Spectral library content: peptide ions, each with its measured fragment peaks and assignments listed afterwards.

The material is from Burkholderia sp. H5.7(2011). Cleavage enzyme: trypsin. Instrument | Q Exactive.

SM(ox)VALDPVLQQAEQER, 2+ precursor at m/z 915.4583
1197.619; 1.00 "y10" / 235.075; 0.51 "b2" / 1312.642; 0.35 "y11" / 334.144; 0.32 "b3" / 405.178; 0.26 "b4" / 303.659; 0.24 /
1001.486; 0.22 "y8" / 888.405; 0.18 "y7" / 1425.726; 0.10 "y12" / 1496.774; 0.07 "y13" / 1595.826; 0.06 "y14" / 732.352; 0.06 /
175.118; 0.06 "y1" / 210.025; 0.06 / 744.691; 0.06 / 387.168; 0.06 "b4-H2O" / 140.919; 0.05
Confidence: 0.99

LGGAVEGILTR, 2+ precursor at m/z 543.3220
86.097; 1.00 "immonium L/I" / 688.400; 0.72 "y6" / 972.549; 0.51 "y10" / 787.469; 0.43 "y7" / 559.357; 0.41 "y5" / 228.135; 0.37 "b3" /
915.528; 0.25 "y9" / 271.177; 0.24 "y5-H2O^2+" / 171.113; 0.21 "b2" / 299.171; 0.19 "b4" / 175.119; 0.17 "y1" / 143.118; 0.15 "a2" /
129.103; 0.14 / 285.157; 0.10 "internal GGAV" / 84.081; 0.10 / 186.087; 0.09 "internal GGA" / 257.161; 0.09 / 246.157; 0.09 /
370.246; 0.09 "a5" / 120.081; 0.09 / 858.506; 0.08 "y8" / 359.240; 0.08 / 670.392; 0.07 "y6-H2O" / 472.325; 0.07 /
662.327; 0.06 / 104.053; 0.06 / 110.072; 0.05 / 84.045; 0.05 "immonium E-H2O" / 101.071; 0.05 "internal GA-CO" / 197.129; 0.04 /
169.133; 0.04 / 136.076; 0.04 / 353.220; 0.04 / 343.210; 0.04 / 158.093; 0.04 "y1-NH3" / 159.092; 0.04 /
201.124; 0.04 "internal VE-CO" / 183.113; 0.04 / 444.258; 0.04 / 229.120; 0.04 "internal VE" / 147.113; 0.04 / 272.175; 0.03 /
173.129; 0.03 / 575.297; 0.03 / 157.134; 0.03 / 185.166; 0.03 / 398.244; 0.03 "b5" / 254.151; 0.03 /
127.087; 0.02 / 141.066; 0.02 / 326.182; 0.02 / 89.060; 0.02 / 185.129; 0.02 / 87.056; 0.02 /
199.181; 0.02 / 130.087; 0.02 / 170.061; 0.02 / 102.055; 0.02 "immonium E" / 129.066; 0.02 "internal GA" / 342.213; 0.02 /
186.125; 0.02 / 394.238; 0.02 "y7^2+" / 240.172; 0.02 / 547.284; 0.02
Confidence: 0.99

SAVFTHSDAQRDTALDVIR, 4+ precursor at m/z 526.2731
730.380; 1.00 "y13^2+" / 532.942; 0.64 "y14^3+" / 849.435; 0.59 "y15^2+" / 798.911; 0.55 "y14^2+" / 159.077; 0.52 "b2" / 629.350; 0.39 "y11^2+" /
387.272; 0.38 "y3" / 809.418; 0.34 / 175.120; 0.33 "y1" / 615.648; 0.32 "y16^3+" / 219.150; 0.28 "internal VF-CO" / 566.626; 0.27 "y15^3+" /
686.865; 0.24 "y12^2+" / 648.672; 0.23 "y17^3+" / 502.300; 0.19 "y4" / 215.140; 0.17 / 239.114; 0.16 "internal TH" / 609.299; 0.15 /
560.622; 0.15 / 288.204; 0.15 "y2" / 922.974; 0.13 "y16^2+" / 247.144; 0.13 "internal VF" / 609.979; 0.13 / 243.134; 0.12 /
185.165; 0.11 / 838.378; 0.10 / 642.669; 0.10 / 609.644; 0.09 / 839.466; 0.09 / 171.113; 0.09 "internal AV" /
221.129; 0.09 / 432.219; 0.09 / 615.392; 0.09 / 672.336; 0.08 / 186.124; 0.08 / 1073.493; 0.07 /
722.382; 0.07 / 656.302; 0.07 / 545.309; 0.07 / 630.340; 0.07 / 176.107; 0.06 / 779.370; 0.06 /
787.476; 0.06 "y7" / 652.304; 0.06 / 508.253; 0.06 / 790.399; 0.06 "y14-NH3^2+" / 938.460; 0.06 / 361.182; 0.06 /
840.429; 0.06 "y15-H2O^2+" / 902.494; 0.06 "y8" / 159.092; 0.06 / 605.776; 0.06 / 789.898; 0.05 "y14-H2O^2+" / 721.863; 0.05 "y13-NH3^2+" /
808.400; 0.05 / 665.315; 0.05 / 213.123; 0.05 / 672.681; 0.05 / 721.363; 0.05 / 173.129; 0.05 /
258.145; 0.05 "b3" / 195.088; 0.05 / 368.171; 0.05 / 827.416; 0.05
Confidence: 0.99